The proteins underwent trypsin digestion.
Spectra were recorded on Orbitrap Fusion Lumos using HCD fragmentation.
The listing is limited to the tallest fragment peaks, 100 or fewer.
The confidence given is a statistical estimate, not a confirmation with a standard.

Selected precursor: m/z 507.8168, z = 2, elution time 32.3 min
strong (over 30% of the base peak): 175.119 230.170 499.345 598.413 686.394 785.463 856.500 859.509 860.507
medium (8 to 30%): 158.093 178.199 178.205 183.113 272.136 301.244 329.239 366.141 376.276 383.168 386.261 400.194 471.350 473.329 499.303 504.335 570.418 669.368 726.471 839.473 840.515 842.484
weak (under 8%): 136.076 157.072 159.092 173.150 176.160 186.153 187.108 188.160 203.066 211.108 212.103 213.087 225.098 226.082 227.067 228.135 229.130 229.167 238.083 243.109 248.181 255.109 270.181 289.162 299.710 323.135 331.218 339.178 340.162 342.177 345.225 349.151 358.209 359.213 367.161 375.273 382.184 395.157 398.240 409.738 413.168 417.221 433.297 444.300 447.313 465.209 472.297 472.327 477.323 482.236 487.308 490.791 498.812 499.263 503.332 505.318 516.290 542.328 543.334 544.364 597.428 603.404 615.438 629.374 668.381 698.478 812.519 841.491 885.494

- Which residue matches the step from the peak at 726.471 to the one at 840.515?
  The distance between the peaks is 114.044, which fits the residue mass of asparagine (N), 114.043.

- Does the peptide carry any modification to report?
  Yes (a TMT 6/10/11-plex tag on the N-terminus).

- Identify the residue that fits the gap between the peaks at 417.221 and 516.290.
  Subtraction gives 99.069, which matches the residue mass of valine (V) (99.068).

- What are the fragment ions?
  y1 = 175.119; y2 = 289.162; y3 = 417.221; y4 = 516.290; y5 = 629.374; y6 = 686.394; b1 = 329.239; b2 = 386.261; b3 = 499.345; b4 = 598.413; b5 = 726.471; b6 = 840.515; y1-NH3 = 158.093; y2-NH3 = 272.136; y3-NH3 = 400.194; y4-NH3 = 499.263; y6-NH3 = 669.368; a1 = 301.244; a3 = 471.350; a4 = 570.418; a5 = 698.478; a6 = 812.519; prec-H2O++ = 498.812; prec-NH3++ = 499.303; internal GLV = 270.181; internal VQN = 342.177; internal GLVQ = 398.240; whole tag = 230.170

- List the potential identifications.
  (tmt)-VGLVQNR
Confidence in the match: confident

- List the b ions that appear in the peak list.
  b1, b2, b3, b4, b5 and b6.